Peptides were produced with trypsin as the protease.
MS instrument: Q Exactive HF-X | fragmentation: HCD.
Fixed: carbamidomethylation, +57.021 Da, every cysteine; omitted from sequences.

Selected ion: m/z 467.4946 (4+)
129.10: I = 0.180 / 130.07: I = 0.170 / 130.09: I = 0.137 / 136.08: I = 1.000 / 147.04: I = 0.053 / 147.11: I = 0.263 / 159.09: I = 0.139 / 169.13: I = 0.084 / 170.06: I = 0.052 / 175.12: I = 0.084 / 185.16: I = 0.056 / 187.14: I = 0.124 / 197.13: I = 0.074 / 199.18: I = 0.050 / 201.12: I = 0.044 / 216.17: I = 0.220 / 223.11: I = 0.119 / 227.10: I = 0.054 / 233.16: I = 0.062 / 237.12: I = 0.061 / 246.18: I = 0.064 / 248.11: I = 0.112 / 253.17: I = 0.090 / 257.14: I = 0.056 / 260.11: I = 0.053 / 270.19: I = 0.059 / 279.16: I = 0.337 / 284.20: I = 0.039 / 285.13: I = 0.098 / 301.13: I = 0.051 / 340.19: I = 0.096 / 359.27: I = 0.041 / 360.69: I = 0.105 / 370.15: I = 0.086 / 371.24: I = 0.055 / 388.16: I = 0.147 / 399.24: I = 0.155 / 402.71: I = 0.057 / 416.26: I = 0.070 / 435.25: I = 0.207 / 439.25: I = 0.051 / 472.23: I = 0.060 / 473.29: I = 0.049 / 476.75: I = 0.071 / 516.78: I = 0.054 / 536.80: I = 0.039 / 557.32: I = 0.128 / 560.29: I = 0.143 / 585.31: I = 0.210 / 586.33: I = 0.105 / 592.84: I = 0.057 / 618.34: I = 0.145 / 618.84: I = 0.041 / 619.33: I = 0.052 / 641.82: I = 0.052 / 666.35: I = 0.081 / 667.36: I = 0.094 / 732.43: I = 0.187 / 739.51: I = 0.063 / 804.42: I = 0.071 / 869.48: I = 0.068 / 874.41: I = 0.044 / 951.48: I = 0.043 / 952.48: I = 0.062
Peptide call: IREWYSYHFPELVK
Certainty: 0.99
Mods: none
Calculated mass: 1865.9465 Da
Precursor mass error: +1.5 ppm
Explained intensity: 56%
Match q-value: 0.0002
Peak annotations: 136.08 = imm(Y) | 147.11 = y1 | 585.31 = b4 | 435.25 = y7(2+) | 732.43 = y6 | 129.10 = y1-18 | 399.24 = b3 | 388.16 = internal SYH | 560.29 = y9(2+) | 159.09 = imm(W) | 130.09 = y1-17 | 557.32 = a4 | 285.13 = internal HF | 340.19 = internal PEL | 253.17 = b2-17 | 370.15 = internal SYH-18 | 869.48 = y7 | 246.18 = y2 | 472.23 = internal REW | 270.19 = b2 | 257.14 = internal HF-28 | 371.24 = a3 | 227.10 = internal PE | 516.78 = y8(2+) | 641.82 = y10(2+) | 439.25 = internal PELV | 301.13 = internal YH | 359.27 = y3